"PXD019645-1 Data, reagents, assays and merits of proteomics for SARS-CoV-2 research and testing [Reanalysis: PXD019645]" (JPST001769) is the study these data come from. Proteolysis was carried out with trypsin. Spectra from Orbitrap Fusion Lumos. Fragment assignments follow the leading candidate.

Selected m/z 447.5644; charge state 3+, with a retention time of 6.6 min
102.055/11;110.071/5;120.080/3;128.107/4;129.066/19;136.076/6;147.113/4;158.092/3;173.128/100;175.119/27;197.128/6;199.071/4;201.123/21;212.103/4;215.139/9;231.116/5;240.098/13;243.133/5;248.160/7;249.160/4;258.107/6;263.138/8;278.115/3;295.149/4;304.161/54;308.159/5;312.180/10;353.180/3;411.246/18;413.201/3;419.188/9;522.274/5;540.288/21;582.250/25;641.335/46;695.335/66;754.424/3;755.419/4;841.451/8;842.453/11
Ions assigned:
175.119	y1
312.180	y2
411.246	y3
540.288	y4
641.335	y5
754.424	y6
841.451	y7
258.107	b2
158.092	y1-NH3
295.149	y2-NH3
522.274	y4-H2O
240.098	b2-H2O
353.180	b3-H2O
102.055	a1
110.071	Imm-H
Leading candidate: EQIESLTEVHR (confidence 0.99)
Modifications: none; Elemental formula: C56H93N17O21; Monoisotopic mass: 1339.6732 Da; Precursor error: -1.4 ppm; Intensity explained: 32%; Cleavages seen: 8 of 10; Neutral mass: 1339.671 Da